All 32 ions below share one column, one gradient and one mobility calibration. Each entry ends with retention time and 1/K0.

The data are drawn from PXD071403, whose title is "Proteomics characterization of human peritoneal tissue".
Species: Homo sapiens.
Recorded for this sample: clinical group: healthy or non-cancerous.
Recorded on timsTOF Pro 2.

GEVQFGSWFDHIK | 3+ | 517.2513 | 76.1 min | 0.796
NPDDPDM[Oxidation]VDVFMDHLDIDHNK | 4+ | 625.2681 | 74.5 min | 0.851
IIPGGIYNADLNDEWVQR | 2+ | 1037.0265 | 75.8 min | 1.181
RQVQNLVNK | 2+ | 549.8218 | 18.2 min | 0.874
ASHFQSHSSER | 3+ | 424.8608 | 4.0 min | 0.746
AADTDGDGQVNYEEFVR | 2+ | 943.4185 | 62.8 min | 1.134
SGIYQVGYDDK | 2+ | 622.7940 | 41.1 min | 0.921
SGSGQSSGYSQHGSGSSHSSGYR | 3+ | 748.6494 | 13.9 min | 0.913
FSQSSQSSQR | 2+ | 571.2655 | 11.9 min | 0.860
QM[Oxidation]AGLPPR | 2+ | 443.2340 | 20.0 min | 0.824
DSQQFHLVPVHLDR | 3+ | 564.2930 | 57.6 min | 0.828
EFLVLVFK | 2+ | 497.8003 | 83.7 min | 0.839
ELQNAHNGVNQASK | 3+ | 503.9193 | 14.5 min | 0.769
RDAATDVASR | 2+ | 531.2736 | 14.0 min | 0.838
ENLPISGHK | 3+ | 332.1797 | 22.2 min | 0.682
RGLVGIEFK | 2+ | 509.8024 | 49.3 min | 0.882
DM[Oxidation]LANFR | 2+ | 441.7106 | 39.2 min | 0.800
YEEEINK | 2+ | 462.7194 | 20.3 min | 0.824
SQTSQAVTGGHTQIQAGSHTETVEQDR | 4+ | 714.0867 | 27.4 min | 0.969
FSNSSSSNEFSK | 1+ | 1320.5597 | 25.3 min | 1.528
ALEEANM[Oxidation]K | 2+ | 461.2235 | 12.9 min | 0.800
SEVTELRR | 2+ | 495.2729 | 20.0 min | 0.851
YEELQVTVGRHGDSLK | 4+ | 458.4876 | 39.9 min | 0.789
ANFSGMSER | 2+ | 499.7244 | 28.4 min | 0.834
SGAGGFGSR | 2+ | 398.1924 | 17.0 min | 0.747
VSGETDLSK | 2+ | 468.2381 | 18.3 min | 0.803
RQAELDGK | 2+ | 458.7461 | 6.5 min | 0.794
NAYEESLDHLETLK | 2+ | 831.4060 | 66.2 min | 1.075
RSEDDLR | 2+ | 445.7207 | 10.4 min | 0.797
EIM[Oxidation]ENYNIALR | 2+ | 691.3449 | 53.1 min | 0.958
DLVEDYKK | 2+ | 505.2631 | 27.8 min | 0.836
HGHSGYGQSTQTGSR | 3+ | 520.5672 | 5.8 min | 0.781